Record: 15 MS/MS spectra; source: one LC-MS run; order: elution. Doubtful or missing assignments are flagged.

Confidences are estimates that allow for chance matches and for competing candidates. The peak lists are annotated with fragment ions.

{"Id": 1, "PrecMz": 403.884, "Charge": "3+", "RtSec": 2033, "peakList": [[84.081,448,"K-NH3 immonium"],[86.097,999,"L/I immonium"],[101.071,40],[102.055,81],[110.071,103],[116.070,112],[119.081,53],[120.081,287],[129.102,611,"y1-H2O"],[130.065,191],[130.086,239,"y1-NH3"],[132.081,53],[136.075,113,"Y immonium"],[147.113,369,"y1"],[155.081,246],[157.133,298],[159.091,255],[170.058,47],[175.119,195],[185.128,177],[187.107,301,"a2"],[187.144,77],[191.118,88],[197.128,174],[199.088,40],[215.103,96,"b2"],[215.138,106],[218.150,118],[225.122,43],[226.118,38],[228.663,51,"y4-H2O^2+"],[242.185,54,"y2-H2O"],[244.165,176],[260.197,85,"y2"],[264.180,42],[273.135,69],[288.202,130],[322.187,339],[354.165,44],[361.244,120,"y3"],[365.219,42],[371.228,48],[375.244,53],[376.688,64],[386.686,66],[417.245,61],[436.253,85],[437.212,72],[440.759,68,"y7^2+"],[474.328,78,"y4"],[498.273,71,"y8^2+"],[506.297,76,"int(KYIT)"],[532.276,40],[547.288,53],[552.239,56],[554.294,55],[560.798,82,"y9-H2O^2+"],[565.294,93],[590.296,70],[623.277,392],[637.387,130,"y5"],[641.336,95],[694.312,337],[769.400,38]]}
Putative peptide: AE[Methyl]DDKYITIK, 90%
Modified residues: methylation on E2; Measured neutral mass: 1208.630 Da

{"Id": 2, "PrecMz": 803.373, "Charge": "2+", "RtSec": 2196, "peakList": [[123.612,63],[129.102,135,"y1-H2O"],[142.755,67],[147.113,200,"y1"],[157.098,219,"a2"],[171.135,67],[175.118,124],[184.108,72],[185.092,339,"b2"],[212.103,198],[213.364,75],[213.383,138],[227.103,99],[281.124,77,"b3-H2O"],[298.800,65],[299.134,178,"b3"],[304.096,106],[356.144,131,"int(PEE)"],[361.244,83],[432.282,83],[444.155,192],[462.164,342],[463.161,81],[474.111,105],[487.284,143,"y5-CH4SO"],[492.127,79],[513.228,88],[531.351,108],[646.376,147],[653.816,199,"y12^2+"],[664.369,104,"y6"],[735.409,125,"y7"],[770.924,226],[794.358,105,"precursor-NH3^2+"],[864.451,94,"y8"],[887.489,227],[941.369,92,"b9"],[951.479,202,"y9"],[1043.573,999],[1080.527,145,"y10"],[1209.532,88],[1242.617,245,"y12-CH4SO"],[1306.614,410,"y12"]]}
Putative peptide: SPNPEESEALSM[Oxidation]AVK isolated at M+1, 99%
Modified residues: oxidation on M12; Measured neutral mass: 1604.731 Da (M+1 peak)

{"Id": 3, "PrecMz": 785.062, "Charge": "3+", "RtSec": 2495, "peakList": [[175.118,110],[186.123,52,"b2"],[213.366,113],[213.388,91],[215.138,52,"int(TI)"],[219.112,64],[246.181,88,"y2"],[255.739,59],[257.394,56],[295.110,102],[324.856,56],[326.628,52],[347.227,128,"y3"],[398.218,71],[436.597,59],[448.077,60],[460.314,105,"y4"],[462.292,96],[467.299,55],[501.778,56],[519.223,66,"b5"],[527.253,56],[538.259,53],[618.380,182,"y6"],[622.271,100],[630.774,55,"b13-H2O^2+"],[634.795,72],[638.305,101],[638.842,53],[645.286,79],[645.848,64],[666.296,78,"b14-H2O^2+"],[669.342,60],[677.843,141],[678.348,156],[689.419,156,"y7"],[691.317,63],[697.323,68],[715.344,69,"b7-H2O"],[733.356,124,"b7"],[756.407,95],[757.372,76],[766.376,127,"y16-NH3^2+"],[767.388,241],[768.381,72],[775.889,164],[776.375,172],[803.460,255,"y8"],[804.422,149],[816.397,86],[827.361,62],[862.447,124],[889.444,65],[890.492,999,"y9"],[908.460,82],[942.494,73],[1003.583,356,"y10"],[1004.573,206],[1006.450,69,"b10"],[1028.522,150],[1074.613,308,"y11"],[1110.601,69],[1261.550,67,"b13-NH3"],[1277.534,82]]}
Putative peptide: GKDM[Oxidation]ATIASDNGTAISNASALTVK isolated at M+1, 65% / GKDM[Oxidation]ATIASDN[Deamidated]GTAISNASALTVK, 30%
Measured neutral mass: 2352.164 Da (M+1 peak)

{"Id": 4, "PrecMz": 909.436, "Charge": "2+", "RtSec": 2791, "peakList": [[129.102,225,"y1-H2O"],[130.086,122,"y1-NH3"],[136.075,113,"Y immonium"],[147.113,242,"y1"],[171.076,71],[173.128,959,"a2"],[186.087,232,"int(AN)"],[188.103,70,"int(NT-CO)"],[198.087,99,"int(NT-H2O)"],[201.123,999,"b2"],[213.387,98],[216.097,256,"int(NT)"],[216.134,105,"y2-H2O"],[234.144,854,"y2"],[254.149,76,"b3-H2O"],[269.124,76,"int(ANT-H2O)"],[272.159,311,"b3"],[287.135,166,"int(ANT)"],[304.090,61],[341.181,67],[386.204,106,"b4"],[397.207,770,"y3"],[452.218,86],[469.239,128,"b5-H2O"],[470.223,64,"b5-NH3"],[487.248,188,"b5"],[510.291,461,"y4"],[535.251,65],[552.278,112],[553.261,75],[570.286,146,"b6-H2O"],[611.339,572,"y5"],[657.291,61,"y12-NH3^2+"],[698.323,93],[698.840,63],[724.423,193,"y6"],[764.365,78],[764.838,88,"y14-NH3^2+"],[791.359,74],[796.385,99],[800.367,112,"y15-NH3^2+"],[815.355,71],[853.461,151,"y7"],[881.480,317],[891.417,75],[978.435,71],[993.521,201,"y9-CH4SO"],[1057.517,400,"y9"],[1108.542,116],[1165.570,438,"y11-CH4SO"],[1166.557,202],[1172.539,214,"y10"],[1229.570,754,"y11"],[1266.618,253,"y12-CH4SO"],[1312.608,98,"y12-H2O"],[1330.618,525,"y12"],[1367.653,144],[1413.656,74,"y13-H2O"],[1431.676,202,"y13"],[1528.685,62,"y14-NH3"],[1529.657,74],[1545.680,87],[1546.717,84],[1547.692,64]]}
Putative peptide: SLANTTGDGM[Oxidation]ELTLYSK isolated at M+1, 99%
Modified residues: oxidation on M10; Measured neutral mass: 1816.857 Da (M+1 peak)

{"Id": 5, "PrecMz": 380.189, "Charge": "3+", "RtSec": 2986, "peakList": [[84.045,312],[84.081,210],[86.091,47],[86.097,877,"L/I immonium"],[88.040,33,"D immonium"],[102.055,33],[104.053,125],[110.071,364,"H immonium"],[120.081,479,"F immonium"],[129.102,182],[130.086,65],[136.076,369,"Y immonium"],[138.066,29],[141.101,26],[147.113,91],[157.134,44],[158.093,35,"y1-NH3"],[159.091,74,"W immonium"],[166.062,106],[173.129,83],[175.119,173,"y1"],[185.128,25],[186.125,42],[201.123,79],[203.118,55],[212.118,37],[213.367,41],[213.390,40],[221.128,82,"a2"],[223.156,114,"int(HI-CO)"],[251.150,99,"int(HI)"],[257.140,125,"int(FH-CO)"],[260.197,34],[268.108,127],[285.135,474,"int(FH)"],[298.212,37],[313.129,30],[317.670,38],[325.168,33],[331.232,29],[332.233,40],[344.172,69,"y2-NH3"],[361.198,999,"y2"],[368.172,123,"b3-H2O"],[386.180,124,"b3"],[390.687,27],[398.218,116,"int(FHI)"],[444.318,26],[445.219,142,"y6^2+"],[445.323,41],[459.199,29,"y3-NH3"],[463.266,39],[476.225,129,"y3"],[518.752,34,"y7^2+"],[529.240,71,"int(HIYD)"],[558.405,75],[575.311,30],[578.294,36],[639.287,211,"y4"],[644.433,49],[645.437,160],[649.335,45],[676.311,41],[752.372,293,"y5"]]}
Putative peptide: TFHIYDWR isolated at M+1, 99%
Modified residues: none; Measured neutral mass: 1137.545 Da (M+1 peak)

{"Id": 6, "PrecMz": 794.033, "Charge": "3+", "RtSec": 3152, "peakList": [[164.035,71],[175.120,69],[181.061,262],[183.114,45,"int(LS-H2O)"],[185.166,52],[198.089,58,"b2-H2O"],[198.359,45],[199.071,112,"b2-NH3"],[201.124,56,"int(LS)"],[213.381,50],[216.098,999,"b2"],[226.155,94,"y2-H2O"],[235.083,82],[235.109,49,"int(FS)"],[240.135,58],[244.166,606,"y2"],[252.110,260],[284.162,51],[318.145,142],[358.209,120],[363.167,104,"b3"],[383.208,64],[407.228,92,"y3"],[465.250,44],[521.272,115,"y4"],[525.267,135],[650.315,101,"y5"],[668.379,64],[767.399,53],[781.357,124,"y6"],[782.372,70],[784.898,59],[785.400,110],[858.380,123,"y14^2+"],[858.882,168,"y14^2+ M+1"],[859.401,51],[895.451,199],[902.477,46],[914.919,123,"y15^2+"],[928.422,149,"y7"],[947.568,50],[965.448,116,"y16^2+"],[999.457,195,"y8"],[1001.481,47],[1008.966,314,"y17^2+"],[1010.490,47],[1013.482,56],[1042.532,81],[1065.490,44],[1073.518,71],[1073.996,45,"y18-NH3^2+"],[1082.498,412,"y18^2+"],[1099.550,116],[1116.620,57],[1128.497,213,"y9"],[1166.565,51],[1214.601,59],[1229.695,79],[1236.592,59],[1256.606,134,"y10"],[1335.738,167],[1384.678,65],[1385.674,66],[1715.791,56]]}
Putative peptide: SQFSTLSDEQKEAFMENYPK isolated at M+1, 99%
Modified residues: none; Measured neutral mass: 2379.077 Da (M+1 peak)

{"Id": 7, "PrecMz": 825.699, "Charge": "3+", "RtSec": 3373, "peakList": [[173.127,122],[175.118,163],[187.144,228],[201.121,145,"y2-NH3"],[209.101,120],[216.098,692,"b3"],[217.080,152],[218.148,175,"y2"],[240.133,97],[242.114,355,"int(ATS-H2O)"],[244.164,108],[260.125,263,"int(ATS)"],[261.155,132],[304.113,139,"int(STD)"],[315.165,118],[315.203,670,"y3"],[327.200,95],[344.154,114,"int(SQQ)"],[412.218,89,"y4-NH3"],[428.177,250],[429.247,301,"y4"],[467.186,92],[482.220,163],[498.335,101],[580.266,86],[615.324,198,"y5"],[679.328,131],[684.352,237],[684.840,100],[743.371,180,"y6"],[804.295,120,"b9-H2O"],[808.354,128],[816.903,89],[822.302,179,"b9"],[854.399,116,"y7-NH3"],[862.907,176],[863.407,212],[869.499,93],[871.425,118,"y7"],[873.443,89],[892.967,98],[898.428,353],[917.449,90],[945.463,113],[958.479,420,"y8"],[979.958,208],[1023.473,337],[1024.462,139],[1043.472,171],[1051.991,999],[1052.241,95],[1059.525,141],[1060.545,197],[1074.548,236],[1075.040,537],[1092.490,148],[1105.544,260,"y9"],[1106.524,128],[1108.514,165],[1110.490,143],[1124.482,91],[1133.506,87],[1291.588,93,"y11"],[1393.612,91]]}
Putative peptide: SAGMGDM[Oxidation]GVATSTDAFSQQWNPAK isolated at M+2, 70% / SAGM[Oxidation]GDMGVATSTDAFSQQWNPAK isolated at M+2, 20%
Measured neutral mass: 2474.075 Da (M+2 peak)

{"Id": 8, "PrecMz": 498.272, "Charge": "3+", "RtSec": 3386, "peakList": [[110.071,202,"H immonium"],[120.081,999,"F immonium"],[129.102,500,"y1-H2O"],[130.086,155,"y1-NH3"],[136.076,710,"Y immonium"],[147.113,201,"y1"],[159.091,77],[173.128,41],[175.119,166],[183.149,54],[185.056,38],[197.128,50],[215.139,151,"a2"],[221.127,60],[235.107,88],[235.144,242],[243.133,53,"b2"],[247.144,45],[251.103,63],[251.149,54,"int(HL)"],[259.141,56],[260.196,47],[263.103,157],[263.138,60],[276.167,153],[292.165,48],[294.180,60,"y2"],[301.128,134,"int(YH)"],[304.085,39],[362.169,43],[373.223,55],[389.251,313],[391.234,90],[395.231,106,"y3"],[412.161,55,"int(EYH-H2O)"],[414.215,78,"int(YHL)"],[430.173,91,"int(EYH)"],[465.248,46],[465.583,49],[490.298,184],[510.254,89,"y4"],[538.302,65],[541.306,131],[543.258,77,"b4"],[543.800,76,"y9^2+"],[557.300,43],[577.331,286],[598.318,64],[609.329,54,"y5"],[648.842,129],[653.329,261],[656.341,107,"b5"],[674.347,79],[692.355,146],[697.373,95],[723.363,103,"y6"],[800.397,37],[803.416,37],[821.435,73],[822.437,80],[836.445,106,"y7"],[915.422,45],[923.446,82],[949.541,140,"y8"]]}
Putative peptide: LEYHLLNVDTFK isolated at M+1, 90%
Modified residues: none; Measured neutral mass: 1491.794 Da (M+1 peak)

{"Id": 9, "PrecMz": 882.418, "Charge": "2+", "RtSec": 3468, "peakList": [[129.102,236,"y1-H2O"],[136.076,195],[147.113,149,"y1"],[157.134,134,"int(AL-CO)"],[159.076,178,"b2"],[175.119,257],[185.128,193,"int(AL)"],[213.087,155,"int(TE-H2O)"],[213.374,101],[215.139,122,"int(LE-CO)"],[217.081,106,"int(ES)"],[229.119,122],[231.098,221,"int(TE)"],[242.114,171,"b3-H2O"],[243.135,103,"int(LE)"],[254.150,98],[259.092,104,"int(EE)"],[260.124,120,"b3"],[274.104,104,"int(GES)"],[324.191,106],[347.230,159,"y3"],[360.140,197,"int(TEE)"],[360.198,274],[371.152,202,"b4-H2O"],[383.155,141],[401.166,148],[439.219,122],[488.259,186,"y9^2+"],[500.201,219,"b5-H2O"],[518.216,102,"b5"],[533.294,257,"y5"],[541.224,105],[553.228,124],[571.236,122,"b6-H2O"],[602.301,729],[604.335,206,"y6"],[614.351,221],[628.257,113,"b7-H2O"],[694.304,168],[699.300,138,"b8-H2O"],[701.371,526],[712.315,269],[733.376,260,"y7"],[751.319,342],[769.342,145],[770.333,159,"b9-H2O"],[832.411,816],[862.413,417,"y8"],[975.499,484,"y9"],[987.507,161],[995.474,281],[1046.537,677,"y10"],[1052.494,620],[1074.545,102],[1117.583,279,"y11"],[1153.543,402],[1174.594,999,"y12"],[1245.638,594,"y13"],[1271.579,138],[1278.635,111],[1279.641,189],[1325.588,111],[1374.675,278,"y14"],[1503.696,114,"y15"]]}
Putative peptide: SATEEAGAALEEAGESLK isolated at M+1, 99%
Modified residues: none; Measured neutral mass: 1762.821 Da (M+1 peak)

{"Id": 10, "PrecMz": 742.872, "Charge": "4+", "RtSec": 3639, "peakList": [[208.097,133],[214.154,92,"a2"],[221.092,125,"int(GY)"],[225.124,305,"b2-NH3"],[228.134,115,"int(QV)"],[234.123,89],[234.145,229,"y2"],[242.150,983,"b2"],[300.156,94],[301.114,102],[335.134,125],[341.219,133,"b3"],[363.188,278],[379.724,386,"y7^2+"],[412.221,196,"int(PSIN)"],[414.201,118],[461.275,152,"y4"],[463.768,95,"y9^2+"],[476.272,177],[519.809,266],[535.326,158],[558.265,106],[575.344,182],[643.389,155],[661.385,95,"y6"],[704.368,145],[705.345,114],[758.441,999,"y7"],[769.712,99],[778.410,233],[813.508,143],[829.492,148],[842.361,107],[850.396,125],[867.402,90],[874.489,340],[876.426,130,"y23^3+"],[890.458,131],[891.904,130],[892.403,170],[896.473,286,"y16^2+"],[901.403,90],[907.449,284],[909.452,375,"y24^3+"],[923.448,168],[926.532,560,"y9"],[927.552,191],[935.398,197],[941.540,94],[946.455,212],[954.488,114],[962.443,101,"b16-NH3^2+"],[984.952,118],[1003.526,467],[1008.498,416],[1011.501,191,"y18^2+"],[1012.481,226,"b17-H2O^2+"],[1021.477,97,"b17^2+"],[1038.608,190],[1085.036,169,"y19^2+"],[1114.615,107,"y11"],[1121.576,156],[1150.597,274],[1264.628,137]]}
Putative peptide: LQVGYTHFN[Deamidated]DYRNPFSTPAPSINISK isolated at M+1, 65% / LQVGYTHFNDYRN[Deamidated]PFSTPAPSINISK isolated at M+1, 25%
Measured neutral mass: 2967.459 Da (M+1 peak)

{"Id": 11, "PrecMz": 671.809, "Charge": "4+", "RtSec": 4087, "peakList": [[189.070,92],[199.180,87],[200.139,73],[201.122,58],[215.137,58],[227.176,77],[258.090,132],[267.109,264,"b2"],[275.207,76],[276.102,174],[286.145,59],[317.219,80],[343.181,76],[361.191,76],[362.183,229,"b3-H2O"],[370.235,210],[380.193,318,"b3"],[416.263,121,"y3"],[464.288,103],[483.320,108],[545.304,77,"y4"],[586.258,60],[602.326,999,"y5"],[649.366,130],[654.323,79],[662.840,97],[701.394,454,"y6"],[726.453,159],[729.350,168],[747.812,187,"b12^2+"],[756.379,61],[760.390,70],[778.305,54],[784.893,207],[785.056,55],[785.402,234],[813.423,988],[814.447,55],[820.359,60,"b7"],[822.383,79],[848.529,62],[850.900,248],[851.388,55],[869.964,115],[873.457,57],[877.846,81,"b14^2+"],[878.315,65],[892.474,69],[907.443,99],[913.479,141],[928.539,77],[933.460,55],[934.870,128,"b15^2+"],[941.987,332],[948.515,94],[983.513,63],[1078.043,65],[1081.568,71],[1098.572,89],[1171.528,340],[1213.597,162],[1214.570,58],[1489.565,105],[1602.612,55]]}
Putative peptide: HEIPMPDYHEMNMENLVGELQR isolated at M+2, 90%
Modified residues: none; Measured neutral mass: 2683.207 Da (M+2 peak)

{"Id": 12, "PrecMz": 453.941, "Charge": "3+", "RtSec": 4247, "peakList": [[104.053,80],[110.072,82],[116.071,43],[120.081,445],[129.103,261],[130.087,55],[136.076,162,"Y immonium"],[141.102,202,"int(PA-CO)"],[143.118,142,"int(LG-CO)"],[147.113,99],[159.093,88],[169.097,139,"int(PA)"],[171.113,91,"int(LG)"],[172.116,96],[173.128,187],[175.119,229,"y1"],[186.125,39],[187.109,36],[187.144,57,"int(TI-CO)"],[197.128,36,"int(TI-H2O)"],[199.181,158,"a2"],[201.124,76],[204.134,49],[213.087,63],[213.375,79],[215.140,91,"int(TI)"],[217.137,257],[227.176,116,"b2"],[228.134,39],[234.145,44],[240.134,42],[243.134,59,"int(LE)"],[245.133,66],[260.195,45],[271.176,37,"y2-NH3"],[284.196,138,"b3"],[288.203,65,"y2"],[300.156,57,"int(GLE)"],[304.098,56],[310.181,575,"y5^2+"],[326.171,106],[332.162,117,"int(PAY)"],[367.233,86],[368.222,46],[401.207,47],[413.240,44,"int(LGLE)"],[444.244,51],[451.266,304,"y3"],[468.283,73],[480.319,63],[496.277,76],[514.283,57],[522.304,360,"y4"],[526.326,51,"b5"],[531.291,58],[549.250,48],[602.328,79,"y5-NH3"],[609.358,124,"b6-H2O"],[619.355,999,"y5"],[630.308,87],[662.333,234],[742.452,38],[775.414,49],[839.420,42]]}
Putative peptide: LLGLETIPAYIR isolated at M+1, 99%
Modified residues: none; Measured neutral mass: 1358.801 Da (M+1 peak)

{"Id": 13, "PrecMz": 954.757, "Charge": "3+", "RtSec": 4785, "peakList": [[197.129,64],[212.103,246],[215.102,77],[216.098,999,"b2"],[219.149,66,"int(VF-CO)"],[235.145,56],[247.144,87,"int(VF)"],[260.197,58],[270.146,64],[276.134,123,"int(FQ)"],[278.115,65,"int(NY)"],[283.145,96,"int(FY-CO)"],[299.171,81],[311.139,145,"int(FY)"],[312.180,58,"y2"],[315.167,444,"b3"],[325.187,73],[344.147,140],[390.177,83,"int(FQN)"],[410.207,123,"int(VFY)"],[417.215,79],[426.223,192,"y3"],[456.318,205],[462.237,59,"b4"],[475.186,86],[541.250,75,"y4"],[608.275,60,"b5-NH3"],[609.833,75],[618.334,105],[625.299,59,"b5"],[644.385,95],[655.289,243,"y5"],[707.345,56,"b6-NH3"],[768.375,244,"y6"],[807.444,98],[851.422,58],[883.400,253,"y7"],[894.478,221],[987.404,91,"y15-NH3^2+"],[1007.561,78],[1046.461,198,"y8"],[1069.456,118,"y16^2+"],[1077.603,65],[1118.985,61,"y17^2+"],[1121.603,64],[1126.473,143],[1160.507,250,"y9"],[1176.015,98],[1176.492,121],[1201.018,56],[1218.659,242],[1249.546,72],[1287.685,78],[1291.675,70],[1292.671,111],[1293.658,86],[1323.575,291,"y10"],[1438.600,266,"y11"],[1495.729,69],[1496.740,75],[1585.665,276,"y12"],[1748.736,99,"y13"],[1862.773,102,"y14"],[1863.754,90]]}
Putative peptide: TNVFYVFQNYFDYNYDINDNHR isolated at M+1, 99%
Modified residues: none; Measured neutral mass: 2861.249 Da (M+1 peak)

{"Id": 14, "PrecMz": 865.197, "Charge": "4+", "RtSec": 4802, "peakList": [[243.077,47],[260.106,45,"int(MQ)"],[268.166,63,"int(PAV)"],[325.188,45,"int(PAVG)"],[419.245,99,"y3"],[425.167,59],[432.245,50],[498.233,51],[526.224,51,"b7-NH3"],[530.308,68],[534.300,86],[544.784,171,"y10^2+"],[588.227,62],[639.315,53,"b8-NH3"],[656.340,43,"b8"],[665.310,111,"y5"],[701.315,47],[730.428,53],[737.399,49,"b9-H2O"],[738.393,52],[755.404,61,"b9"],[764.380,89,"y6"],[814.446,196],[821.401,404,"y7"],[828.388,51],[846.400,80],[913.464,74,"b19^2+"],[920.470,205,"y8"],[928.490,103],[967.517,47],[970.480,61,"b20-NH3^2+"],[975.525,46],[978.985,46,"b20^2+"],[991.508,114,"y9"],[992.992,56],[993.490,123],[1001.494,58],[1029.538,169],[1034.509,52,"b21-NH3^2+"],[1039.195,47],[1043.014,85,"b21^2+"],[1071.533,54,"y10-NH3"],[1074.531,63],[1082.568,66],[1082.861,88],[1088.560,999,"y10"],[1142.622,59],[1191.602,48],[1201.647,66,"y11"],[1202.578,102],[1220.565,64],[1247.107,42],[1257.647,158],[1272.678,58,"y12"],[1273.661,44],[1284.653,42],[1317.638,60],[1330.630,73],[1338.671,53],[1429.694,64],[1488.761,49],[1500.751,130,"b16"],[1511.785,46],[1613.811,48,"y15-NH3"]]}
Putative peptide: GGSNGGLLVGATMTQRPDLMQVALPAVGVMDMLR isolated at M+2, 90%
Modified residues: none; Measured neutral mass: 3456.759 Da (M+2 peak)

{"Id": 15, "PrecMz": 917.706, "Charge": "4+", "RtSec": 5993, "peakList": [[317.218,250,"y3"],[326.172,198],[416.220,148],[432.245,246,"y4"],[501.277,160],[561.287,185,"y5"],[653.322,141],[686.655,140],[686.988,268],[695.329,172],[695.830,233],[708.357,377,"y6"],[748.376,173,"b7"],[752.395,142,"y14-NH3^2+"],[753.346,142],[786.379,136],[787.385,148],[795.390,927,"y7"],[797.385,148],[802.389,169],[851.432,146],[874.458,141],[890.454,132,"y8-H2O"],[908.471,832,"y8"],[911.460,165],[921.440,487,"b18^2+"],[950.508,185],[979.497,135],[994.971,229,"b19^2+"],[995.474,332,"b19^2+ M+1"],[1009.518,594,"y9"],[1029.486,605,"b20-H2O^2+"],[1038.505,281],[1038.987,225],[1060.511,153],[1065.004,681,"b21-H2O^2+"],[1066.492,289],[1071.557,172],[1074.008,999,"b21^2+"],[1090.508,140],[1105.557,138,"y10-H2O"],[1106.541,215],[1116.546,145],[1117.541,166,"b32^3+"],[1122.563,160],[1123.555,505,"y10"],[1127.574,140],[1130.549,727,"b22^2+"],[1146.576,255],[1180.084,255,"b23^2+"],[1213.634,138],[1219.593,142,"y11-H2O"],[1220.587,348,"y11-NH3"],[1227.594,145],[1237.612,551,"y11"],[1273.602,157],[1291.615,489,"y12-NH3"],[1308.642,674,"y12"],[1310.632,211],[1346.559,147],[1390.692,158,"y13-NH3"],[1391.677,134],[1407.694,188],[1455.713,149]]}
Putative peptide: VMGNAFKPDMVAGHSLGEFSALVANNTLSFEDGLK isolated at M+1, 99%
Modified residues: none; Measured neutral mass: 3666.795 Da (M+1 peak)

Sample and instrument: The sample originates from Maribacter sp. MAR_2009_72. The sample: strain: MAR_2009_72 (DSM 29384); material: cells; medium: HaHa_100V with 0.3 g/L casamino acids; treatment: galactose; dose: 2 g/L; time: harvest at OD600 0.25. Protein digestion was performed with trypsin. Instrument: Q Exactive HF (fragmentation by HCD).